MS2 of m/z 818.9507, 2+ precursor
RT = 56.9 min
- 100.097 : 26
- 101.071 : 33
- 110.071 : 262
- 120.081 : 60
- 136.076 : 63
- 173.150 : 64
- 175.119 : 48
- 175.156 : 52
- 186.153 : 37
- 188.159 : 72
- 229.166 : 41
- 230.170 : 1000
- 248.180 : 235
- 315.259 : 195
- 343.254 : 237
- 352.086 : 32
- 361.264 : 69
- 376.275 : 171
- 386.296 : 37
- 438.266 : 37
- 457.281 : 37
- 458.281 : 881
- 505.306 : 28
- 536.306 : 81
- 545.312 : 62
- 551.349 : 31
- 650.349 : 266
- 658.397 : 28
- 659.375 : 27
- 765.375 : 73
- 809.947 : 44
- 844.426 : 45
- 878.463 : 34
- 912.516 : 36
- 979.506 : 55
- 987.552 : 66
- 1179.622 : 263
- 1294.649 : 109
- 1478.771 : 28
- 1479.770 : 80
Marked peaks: 376.275 -> y1; 536.306 -> y2; 650.349 -> y3; 765.375 -> y4; 878.463 -> y5; 979.506 -> y6; 1179.622 -> y8; 1294.649 -> y9; 343.254 -> b1; 458.281 -> b2; 545.312 -> b3; 658.397 -> b4; 987.552 -> b7; 315.259 -> a1; 809.947 -> parent-H2O++; 230.170 -> tag ion
Rank 1: [+229.1629]-IN[+0.9840]SITLDNC[+57.0215]K[+229.1629]
Assignment confidence: 0.99
Calculated monoisotopic mass: 1635.8908 Da | Mass error: -2.4 ppm | Cleavages seen: 9 of 9 | From protein: Adenylyl cyclase-associated protein (CAP1, I3K7S3) | Location: 364-373 | Order not fixed by the main ion series: none

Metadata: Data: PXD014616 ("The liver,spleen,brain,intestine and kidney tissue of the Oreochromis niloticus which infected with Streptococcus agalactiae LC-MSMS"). Taxon: Oreochromis niloticus niloticus. Sample details: fraction: 10. Digested with trypsin. Data were collected with HCD fragmentation on Q Exactive.